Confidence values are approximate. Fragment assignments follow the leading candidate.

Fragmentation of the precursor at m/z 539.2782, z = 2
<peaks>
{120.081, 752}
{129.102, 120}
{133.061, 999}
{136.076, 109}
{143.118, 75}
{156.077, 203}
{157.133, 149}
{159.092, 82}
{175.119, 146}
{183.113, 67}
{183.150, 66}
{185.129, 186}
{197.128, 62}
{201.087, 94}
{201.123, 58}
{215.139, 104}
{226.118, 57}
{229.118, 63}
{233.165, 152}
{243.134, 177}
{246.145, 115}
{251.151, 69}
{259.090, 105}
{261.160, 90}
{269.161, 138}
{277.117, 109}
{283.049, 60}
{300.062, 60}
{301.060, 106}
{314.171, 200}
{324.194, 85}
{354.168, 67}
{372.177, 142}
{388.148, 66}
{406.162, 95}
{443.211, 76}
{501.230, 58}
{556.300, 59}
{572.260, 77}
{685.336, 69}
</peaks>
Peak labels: 133.061 [y1]; 120.081 [Imm-F]; 314.171 [b3]; 185.129 [b2]; 243.134 [int. EL]; 233.165 [int. FI-28]; 157.133 [a2]; 372.177 [int. ELE]; 246.145 [y2]; 277.117 [int. EF]; 259.090 [int. EE]; 215.139 [int. EL-28]; 406.162 [int. EEF]; 201.087 [int. AE]; 261.160 [int. FI]; 443.211 [int. AELE]; 685.336 [b6]; 354.168 [int. ELE-18]; 388.148 [int. EEF-18]; 229.118 [y2-17]; 556.300 [b5]
Best candidate: LAELEEFIN
Probability: 99%
Elemental formula: C49H76N10O17
Calculated mass: 1076.5390 Da
Precursor error: +2.6 ppm
Explained intensity: 69%
Backbone bonds with an ion: 6 of 8
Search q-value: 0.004

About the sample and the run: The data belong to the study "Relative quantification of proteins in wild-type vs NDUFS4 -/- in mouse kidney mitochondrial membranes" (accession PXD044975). The sample derives from Mus musculus. Sample conditions: material: kidney mitochondrial membranes; genotype: wild type; health: healthy; time: age 4-5 weeks. The protease here was trypsin. Note that the data were acquired on Q Exactive HF with HCD fragmentation.